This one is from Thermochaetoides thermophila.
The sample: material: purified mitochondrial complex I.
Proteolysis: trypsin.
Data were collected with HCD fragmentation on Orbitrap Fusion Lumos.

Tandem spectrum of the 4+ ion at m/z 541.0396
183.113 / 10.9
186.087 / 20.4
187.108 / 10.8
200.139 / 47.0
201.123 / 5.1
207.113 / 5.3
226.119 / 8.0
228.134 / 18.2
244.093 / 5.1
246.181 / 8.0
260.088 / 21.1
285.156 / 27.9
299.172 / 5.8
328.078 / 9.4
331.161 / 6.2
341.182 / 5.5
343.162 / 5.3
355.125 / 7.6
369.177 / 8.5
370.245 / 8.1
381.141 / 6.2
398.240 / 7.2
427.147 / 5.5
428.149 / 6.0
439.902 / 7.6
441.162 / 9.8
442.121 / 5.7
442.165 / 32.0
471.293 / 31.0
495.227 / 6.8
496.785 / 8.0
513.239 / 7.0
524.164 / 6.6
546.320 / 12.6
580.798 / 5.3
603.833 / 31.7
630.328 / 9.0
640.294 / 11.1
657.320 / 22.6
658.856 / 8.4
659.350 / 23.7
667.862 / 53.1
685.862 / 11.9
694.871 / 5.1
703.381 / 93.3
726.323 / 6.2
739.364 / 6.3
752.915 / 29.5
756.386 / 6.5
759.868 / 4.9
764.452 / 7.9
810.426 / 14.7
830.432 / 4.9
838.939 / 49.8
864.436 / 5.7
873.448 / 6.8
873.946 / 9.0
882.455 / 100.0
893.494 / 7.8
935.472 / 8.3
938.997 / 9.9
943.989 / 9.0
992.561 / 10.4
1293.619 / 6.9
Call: VANLSGDVAQDVVERHPQVK (99%)
Calculated monoisotopic mass: 2160.1287 Da
Matched intensity: 78%
Bonds covered: 14 of 19
Taxon: Chaetomium thermophilum
Measured neutral mass: 2160.129 Da
Order not shown by the fragments: V1-N3, R15-H16, P17-Q18, V19-K20
Fragment assignments:
183.113 int LS-H2O
186.087 int AN
200.139 int NL-CO
201.123 int LS
226.119 int PQ
228.134 int NL
244.093 int QD
246.181 y(2)
260.088 int SGD
285.156 b(3)
299.172 int ANL
343.162 int QDV
370.245 a(4)
398.240 b(4)
471.293 y(4)
496.785 y(8)^2+
546.320 y(9)^2+
603.833 y(10)^2+
640.294 b(7)-NH3
657.320 b(7)
658.856 y(11)-H2O^2+
659.350 y(11)-NH3^2+
667.862 y(11)^2+
694.871 y(12)-NH3^2+
703.381 y(12)^2+
739.364 b(8)-NH3
752.915 y(13)^2+
756.386 b(8)
764.452 y(6)
810.426 y(14)^2+
830.432 y(15)-NH3^2+
838.939 y(15)^2+
873.448 y(16)-H2O^2+
873.946 y(16)-NH3^2+
882.455 y(16)^2+
893.494 y(7)
938.997 y(17)^2+
992.561 y(8)